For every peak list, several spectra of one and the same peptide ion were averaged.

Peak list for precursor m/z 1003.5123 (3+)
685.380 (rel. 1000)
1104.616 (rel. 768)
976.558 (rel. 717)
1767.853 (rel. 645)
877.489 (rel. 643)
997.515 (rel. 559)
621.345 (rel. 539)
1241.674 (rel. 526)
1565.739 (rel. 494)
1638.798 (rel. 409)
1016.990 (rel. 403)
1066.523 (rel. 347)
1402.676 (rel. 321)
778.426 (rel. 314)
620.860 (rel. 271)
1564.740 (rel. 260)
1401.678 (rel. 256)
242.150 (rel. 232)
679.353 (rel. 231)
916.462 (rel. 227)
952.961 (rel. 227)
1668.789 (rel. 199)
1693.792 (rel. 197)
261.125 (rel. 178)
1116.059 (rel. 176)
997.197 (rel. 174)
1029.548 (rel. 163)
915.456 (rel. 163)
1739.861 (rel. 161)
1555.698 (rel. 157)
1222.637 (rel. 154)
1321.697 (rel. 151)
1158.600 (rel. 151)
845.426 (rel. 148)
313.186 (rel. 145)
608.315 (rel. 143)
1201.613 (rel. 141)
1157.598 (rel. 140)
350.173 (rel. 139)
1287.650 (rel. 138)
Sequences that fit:
1. TVSETTFGRDFNEALVHQVVVAYAAGAR | good
Elemental formula: C133H206N38O42; Monoisotopic mass: 3007.5152 Da; Cleavages seen: 9 of 27; Source protein: Large ribosomal subunit protein uL4 (rplD, P60723); Protein positions: 13-40; Taxon: Escherichia coli
Matched peaks: 1104.616 = y11, 976.558 = y10, 1767.853 = b16, 877.489 = y9, 997.515 = precursor-H2O³⁺, 621.345 = y12²⁺, 1241.674 = y12, 1016.990 = b18²⁺, 1066.523 = b19²⁺, 778.426 = y8, 679.353 = y7, 952.961 = b17²⁺, 1668.789 = b15, 1116.059 = b20²⁺, 1739.861 = a16, 1555.698 = b14, 608.315 = y6, 350.173 = int TTF

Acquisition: Species of origin: Escherichia coli. MS/MS fragmentation: HCD.